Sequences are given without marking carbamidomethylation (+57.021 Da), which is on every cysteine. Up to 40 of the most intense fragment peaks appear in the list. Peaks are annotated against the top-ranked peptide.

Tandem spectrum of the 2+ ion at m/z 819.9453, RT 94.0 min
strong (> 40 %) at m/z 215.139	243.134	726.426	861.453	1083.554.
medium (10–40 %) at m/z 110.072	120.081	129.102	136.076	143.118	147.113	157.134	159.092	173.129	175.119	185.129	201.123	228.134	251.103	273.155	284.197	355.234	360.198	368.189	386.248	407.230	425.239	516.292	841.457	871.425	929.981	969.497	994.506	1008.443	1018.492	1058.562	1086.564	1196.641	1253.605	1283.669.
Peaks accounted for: 175.119 = y1; 215.139 = a2; 243.134 = b2; 360.198 = y3; 425.239 = b4-H2O; 516.292 = y5; 726.426 = y7; 841.457 = y8; 1083.554 = y10; 1196.641 = y11; 1283.669 = y12
Top hit: EIISINQDPLGVQGR - secure, 99%
Modified residues: none
Elemental formula: C70H119N21O24
Monoisotopic mass: 1637.8737 Da
Precursor mass error: +1.4 ppm
Species: Tenebrio molitor
Neutral mass: 1637.876 Da
Order not shown by the fragments: E1-I2, N6-Q7, P9-L10, G11-V12, Q13-G14

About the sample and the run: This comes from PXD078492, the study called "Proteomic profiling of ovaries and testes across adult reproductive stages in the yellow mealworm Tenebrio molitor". Sampled organism(s): Tenebrio molitor. Sample details: material: ovary; time: 1 days post-eclosion. Proteins were cut into peptides with trypsin. Instrument: Q Exactive HF (fragmentation by HCD).